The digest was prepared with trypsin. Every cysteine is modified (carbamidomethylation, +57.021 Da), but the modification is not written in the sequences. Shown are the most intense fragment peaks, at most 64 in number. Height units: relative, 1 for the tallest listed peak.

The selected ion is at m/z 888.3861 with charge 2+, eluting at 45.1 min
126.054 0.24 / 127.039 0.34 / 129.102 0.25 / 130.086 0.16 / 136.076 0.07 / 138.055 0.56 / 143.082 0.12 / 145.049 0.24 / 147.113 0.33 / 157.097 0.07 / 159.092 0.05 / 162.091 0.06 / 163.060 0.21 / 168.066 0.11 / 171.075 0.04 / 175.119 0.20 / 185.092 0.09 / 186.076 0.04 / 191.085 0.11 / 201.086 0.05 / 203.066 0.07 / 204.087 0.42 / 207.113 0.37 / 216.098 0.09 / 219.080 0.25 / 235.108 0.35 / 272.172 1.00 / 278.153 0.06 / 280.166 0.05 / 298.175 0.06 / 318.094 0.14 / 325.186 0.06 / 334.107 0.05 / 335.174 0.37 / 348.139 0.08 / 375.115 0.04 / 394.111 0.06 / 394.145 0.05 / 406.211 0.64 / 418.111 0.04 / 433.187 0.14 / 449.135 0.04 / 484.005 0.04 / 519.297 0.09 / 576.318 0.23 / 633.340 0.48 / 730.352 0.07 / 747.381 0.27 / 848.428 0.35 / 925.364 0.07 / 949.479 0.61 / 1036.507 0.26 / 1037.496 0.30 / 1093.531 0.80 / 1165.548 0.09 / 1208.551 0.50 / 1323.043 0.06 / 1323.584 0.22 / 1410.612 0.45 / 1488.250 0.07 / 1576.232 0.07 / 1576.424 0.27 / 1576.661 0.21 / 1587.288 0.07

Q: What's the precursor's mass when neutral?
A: 1774.758 Da, from (m/z − 1.00728) × 2.

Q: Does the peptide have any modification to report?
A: None.

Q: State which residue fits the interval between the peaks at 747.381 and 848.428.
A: A residue mass of 101.048, that of threonine (T), matches the observed gap of 101.047.

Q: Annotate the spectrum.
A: 147.113 y1 +K, 278.153 y2 +M, 335.174 y3 +G, 406.211 y4 +A, 519.297 y5 +I, 576.318 y6 +G, 633.340 y7 +G, 747.381 y8 +N, 848.428 y9 +T, 949.479 y10 +T, 1036.507 y11 +S, 1093.531 y12 +G, 1208.551 y13 +D, 1323.584 y14 +D, 1410.612 y15 +S, 235.108 b2 +FS, 129.102 y1-H2O, 130.086 y1-NH3, 730.352 y8-NH3, 348.139 b3-H2O, 207.113 a2, 191.085 int(SM-CO), 203.066 int(SD), 216.098 int(TN), 219.080 int(SM), 318.094 int(SDD), 334.107 int(MSD), 375.115 int(SDDG), 449.135 int(MSDD)

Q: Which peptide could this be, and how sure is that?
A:
  FSMSDDGSTTNGGIAGMK, probability 99%

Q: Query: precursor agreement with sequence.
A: The theoretical m/z is 888.3824, which gives an error of +4.2 ppm.